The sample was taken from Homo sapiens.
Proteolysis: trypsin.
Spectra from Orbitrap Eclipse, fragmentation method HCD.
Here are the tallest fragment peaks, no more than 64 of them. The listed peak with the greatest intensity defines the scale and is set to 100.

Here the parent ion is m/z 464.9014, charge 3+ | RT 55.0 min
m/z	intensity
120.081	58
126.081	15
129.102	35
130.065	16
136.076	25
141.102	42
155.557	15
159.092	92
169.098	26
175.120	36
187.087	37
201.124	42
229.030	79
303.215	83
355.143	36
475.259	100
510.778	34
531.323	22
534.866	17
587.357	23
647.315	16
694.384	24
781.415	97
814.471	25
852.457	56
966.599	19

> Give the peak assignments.
imm(Y) = 136.076; int(AP-CO) = 141.102; imm(W) = 159.092; int(AP) = 169.098; y1 = 175.120; y2 = 303.215; b3-H2O = 355.143; y8²⁺ = 475.259; y9²⁺ = 510.778; y4 = 531.323; y5 = 694.384; y6 = 781.415; y7 = 852.457

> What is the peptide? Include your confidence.
EGWAPASYIDKR - 0.99

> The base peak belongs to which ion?
The ion at m/z 475.259 is y8²⁺, corresponding to the last 8 residues (PASYIDKR), charge 2+.

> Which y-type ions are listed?
y1, y2, y4, y5, y6, y7, y8 and y9.

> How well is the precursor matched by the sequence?
From the calculated m/z, 464.9017, an error of -0.7 ppm follows.